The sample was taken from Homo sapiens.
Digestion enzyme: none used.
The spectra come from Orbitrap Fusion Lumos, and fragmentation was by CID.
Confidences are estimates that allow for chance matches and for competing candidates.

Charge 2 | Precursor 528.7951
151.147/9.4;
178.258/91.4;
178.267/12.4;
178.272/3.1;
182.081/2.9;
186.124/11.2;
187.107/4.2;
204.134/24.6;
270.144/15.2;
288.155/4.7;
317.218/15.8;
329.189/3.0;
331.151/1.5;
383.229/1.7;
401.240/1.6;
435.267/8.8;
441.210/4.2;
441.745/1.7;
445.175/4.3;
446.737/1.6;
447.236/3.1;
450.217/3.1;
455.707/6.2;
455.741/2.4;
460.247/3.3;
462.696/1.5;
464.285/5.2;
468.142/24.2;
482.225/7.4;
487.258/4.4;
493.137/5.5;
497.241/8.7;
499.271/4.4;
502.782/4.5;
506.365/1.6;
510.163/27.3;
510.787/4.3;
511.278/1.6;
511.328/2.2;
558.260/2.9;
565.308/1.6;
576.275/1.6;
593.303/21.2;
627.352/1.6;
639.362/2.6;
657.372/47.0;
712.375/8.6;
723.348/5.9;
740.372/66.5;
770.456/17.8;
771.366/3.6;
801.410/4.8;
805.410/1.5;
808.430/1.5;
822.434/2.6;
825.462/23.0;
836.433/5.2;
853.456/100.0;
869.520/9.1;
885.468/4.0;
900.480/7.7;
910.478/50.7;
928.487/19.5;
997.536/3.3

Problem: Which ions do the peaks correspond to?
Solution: 186.124 is y2-H2O+, 187.107 is y2-NH3+, 204.134 is y2+, 317.218 is y3+, 446.737 is b8-H2O++, 455.741 is b8++, 464.285 is y4+, 565.308 is a5+, 576.275 is b5-NH3+, 593.303 is b5+, 627.352 is y5+, 712.375 is a6+, 723.348 is b6-NH3+, 740.372 is b6+, 801.410 is y7+, 825.462 is a7+, 836.433 is b7-NH3+, 853.456 is b7+, 900.480 is y8+, 910.478 is b8+

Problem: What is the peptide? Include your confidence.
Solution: RVSSYFLGK
Assignment confidence: confident

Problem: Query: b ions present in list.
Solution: b5, b6, b7 and b8.

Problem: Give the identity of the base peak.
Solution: The annotation at m/z 853.456 is b7+, which stands for the first 7 residues (RVSSYFL), charge 1+.

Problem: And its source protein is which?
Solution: Broad substrate specificity ATP-binding cassette transporter ABCG2 (ABCG2, Q9UNQ0), residues 465 to 473.